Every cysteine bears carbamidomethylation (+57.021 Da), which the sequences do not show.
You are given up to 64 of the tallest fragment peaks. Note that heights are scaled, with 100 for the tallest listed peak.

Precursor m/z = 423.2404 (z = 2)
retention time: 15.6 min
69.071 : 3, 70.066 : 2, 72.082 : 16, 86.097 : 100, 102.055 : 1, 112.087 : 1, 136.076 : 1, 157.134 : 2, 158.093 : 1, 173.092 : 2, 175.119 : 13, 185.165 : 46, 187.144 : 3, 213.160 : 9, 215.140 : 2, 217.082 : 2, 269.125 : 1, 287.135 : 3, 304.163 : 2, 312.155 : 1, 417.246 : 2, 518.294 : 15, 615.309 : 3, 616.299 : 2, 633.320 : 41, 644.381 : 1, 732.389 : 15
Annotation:
| m/z | ion |
|---|---|
| 175.119 | y1 |
| 304.163 | y2 |
| 417.246 | y3 |
| 518.294 | y4 |
| 633.320 | y5 |
| 732.389 | y6 |
| 213.160 | b2 |
| 158.093 | y1-NH3 |
| 287.135 | y2-NH3 |
| 615.309 | y5-H2O |
| 616.299 | y5-NH3 |
| 185.165 | a2 |
| 187.144 | int(TL-CO) |
| 215.140 | int(TL) |
| 217.082 | int(DT) |
| 72.082 | imm(V) |
| 86.097 | imm(L/I) |
| 102.055 | imm(E) |
| 112.087 | imm(R-NH3) |
Best match: IVDTLER [0.99]
Chemical formula: C36H64N10O13
Theoretical neutral mass: 844.4654 Da
Precursor error: +1.0 ppm
Matched intensity: 95%
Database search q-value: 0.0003
Source protein: Uncharacterized protein (MXAN_6116, Q1CZC2)
Taxon: Myxococcus xanthus
Precursor neutral mass: 844.466 Da
Residues whose order the peaks leave open: none

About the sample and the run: Organism(s): Myxococcus xanthus DK 1622. The sample: strain: DK1622 derivative. Digestion protease: trypsin. Acquisition instrument: Q Exactive.